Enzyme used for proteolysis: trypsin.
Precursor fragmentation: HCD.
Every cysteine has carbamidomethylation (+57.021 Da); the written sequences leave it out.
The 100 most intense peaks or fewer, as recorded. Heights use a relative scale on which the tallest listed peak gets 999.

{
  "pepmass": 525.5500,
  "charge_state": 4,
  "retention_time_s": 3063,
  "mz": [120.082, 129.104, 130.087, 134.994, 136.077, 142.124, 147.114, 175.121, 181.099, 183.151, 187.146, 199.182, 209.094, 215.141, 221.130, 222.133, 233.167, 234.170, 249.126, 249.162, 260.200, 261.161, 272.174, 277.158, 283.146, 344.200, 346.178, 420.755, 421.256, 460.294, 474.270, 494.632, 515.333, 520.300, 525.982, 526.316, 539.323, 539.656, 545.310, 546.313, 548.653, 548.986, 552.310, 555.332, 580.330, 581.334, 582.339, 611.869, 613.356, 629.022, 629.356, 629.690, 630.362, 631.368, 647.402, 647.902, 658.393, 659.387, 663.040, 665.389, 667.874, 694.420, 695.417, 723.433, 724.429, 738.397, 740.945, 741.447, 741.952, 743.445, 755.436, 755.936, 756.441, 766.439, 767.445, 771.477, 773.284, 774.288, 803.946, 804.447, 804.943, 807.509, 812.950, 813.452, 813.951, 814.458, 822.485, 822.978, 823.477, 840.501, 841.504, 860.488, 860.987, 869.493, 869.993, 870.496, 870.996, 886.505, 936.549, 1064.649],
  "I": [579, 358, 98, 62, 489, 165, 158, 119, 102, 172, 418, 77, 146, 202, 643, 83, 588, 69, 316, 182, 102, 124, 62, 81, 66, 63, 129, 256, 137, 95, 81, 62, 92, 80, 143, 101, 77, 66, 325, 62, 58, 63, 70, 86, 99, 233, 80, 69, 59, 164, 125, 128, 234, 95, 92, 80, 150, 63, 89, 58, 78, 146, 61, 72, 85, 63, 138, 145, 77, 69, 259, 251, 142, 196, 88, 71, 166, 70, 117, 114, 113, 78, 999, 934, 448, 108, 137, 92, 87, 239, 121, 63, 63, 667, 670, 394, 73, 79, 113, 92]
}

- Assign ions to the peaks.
    147.114 y1 +K
  260.200 y2 +I
  581.334 y5 +GTY
  694.420 y6 +L
  807.509 y7 +L
  936.549 y8 +E
  1064.649 y9 +K
  647.402 y11^2 +TK
  755.436 y13^2 +SE
  812.950 y14^2 +D
  869.493 y15^2 +I
  629.022 y16^3 +F
  215.141 b2 +IT
  129.104 y1-H2O
  130.087 y1-NH3
  803.946 y14-H2O^2
  860.488 y15-H2O^2
  344.200 b3-H2O
  187.146 a2
  120.082 immonium F
  136.077 immonium Y
  582.339 y5 isotope
  629.356 y16^3 isotope
  629.690 y16^3 2nd isotope
  647.902 y11^2 isotope
  695.417 y6 isotope
  755.936 y13^2 isotope
  756.441 y13^2 2nd isotope
  804.447 y14-H2O^2 isotope
  804.943 y14-H2O^2 2nd isotope
  813.452 y14^2 isotope
  813.951 y14^2 2nd isotope
  814.458 y14^2 3rd isotope
  860.987 y15-H2O^2 isotope
  869.993 y15^2 isotope
  870.496 y15^2 2nd isotope
  870.996 y15^2 3rd isotope

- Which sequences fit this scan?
  ITFIDSETKKELLGTYIK
Confidence in the match: near certain

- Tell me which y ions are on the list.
  y1, y2, y5, y6, y7, y8, y9, y11, y13, y14, y15 and y16.